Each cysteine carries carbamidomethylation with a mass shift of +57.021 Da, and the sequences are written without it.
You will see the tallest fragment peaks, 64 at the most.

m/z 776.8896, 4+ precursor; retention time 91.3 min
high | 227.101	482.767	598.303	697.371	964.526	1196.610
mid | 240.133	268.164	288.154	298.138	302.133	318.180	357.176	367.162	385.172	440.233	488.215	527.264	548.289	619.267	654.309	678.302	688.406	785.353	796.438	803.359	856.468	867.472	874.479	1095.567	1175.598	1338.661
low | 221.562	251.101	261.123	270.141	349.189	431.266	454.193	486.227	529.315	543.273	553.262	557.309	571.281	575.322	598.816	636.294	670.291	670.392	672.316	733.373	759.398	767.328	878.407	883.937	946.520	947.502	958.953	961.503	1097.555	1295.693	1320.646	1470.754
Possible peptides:
* EKGFLLWSVDYPEASSVTMPAVVASGHAR [high]
Mods: none | Monoisotopic mass: 3103.5437 Da | Mass error: -4.6 ppm | Share of listed intensity explained: 82% | Bonds covered: 16 of 28 | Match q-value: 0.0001 | Precursor neutral mass: 3103.529 Da | Order taken from the database: E1-L5, V9-D10, P12-S16, G26-R29
Matched peaks: 964.526 y10; 598.303 y6; 697.371 y7; 482.767 y10++; 1196.610 y12; 227.101 int(PE); 298.138 b3-NH3; 527.264 y5; 796.438 y8; 268.164 int(PAV); 1095.567 y11; 318.180 int(GFL); 440.233 y4; 867.472 y9; 302.133 int(SVD); 1175.598 b10; 385.172 int(PEAS); 240.133 b2-H2O; 874.479 b7; 1338.661 b11; 688.406 b6; 288.154 int(SVT); 548.289 y11++; 856.468 b7-H2O; 1295.693 y13; 670.392 b6-H2O; 961.503 b8; 883.937 y18++; 270.141 int(SVT-H2O); 575.322 b5; 598.816 y12++; 431.266 int(GFLL); 557.309 b5-H2O; 349.189 y7++; 947.502 y10-NH3; 946.520 y10-H2O; 1320.646 b11-H2O; 261.123 int(YP)

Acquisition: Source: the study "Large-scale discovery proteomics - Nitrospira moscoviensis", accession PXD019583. Source species: Nitrospira moscoviensis. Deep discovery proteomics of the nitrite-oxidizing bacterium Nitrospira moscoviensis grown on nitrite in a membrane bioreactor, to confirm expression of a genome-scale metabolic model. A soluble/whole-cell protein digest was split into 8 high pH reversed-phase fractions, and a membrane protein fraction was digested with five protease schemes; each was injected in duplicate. Recorded for this sample: run type: fraction series; strain: M-1; genome: NZ_CP011801.1; material: cells; medium: NOB mineral salts medium with nitrite; setting: membrane bioreactor, steady state; extract: soluble protein fraction, high pH reversed-phase fractionated; fraction: high pH fraction 7. Digestion: trypsin. MS instrument: Q Exactive.